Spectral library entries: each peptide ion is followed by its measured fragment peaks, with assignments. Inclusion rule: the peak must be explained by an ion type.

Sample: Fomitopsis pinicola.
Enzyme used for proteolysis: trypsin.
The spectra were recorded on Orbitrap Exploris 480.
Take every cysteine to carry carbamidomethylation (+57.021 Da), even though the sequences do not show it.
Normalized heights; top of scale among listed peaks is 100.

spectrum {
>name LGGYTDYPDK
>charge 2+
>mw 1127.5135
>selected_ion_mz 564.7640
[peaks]
(129.102 54) [y1-H2O]
(130.086 18) [y1-NH3]
(136.076 51) [imm(Y)]
(143.118 18) [a2]
(147.113 42) [y1]
(171.112 39) [b2]
(228.135 17) [b3]
(262.142 11) [y2]
(341.183 9) [y3-H2O]
(359.192 100) [y3]
(522.258 30) [y4]
(637.281 12) [y5]
(738.332 26) [y6]
(958.416 26) [y8]
(1015.435 53) [y9]
}
Estimated confidence: confident

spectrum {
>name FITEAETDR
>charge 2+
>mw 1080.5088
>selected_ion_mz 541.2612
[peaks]
(120.081 58) [imm(F)]
(175.119 23) [y1]
(231.097 8) [internal-TE]
(233.165 64) [a2]
(261.161 13) [b2]
(362.206 6) [b3]
(520.239 7) [y4]
(591.270 26) [y5]
(720.317 17) [y6]
(821.363 100) [y7]
}
Estimated confidence: confident